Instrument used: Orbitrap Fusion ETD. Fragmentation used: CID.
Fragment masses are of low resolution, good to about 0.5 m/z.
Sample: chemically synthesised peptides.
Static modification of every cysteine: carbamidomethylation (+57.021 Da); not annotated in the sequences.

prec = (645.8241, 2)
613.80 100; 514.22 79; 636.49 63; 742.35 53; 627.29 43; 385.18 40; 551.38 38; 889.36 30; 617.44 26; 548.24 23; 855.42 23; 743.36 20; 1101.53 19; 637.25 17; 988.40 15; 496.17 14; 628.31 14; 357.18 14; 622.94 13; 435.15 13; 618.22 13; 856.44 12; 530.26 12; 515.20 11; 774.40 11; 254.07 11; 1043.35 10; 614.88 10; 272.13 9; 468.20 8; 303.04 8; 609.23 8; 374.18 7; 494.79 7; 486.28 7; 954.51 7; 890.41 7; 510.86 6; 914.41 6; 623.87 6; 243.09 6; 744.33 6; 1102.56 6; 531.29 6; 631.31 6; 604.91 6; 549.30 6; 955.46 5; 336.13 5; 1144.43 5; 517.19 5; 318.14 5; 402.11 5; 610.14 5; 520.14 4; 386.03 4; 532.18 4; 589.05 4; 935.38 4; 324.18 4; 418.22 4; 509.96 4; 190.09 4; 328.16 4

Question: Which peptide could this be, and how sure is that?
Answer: (ac)-M(ox)LVDFLHETK
Estimated confidence: high, 90%

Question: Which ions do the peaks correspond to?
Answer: 190.09 (b_1); 303.04 (b_2); 374.18 (a_3); 402.11 (b_3); 494.79 (y_8++); 496.17 (y_4-H2O); 514.22 (y_4); 515.20 (y_4 13C); 517.19 (b_4); 551.38 (y_9++); 609.23 (y_5-H2O); 627.29 (y_5); 628.31 (y_5 13C); 636.49 (precursor-H2O++); 774.40 (y_6); 889.36 (y_7); 890.41 (y_7 13C); 914.41 (b_7); 988.40 (y_8); 1043.35 (b_8); 1101.53 (y_9); 1102.56 (y_9 13C); 1144.43 (b_9)

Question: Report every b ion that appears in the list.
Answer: b1, b2, b3, b4, b7, b8 and b9.

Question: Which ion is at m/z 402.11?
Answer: Ion b_3 is the peak at m/z 402.11: the first 3 residues (MLV), charge 1+.

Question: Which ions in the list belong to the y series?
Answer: y4, y5, y6, y7, y8 and y9.